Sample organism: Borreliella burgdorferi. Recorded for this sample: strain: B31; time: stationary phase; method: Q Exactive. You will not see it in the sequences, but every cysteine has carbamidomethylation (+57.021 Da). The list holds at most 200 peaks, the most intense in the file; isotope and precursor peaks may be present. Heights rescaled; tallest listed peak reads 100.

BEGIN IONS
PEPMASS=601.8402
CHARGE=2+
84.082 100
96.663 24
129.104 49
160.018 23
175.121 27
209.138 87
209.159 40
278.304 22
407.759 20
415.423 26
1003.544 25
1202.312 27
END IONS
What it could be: none found
Observed mass: 1201.666 Da